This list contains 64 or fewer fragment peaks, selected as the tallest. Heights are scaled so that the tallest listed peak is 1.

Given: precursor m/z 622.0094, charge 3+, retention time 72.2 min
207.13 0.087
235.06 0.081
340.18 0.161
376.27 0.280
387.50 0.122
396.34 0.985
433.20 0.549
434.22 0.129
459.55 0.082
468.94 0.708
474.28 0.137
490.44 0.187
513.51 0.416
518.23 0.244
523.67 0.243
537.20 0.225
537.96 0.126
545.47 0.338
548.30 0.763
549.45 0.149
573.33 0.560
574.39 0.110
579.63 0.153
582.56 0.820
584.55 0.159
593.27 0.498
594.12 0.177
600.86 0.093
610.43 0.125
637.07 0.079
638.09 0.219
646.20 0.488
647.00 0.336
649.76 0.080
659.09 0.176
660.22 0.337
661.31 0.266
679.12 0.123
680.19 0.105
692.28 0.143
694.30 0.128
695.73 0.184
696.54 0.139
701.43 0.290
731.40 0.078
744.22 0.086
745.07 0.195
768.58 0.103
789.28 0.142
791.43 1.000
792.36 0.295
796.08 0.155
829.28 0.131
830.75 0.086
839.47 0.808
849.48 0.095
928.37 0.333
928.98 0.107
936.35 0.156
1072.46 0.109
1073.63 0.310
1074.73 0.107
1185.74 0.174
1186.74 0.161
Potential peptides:
* [TMT6plex]-VTDFFPHPGFNK[TMT6plex] (confident)
Molecular formula: C84[13C]8H132N18[15N]2O21; Precursor mass error: -1.1 ppm; Matched intensity: 43%; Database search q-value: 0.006; Protein: Kallikrein-9 (KLK9, Q9UKQ9); Residues the ladder does not order: T2-D3, G9-F10
Ions assigned:
791.43: y5+
396.34: y5++
839.47: b5+
468.94: b6++
513.51: y7++
545.47: b3+
660.22: y9++
928.37: y6+
1073.63: b7+
792.36: y5+ isotope
376.27: y1+
537.20: b7++
745.07: b11++
490.44: y2+
936.35: b6+
692.28: b4+
694.30: y4+
1074.73: b7+ isotope
768.58: y11++

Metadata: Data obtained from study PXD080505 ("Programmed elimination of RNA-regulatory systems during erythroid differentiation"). The study's record names Homo sapiens and Mus musculus. Digestion protease: trypsin. For these spectra the fragmentation method was CID. Low-resolution MS/MS; allow 0.5 m/z on fragment masses.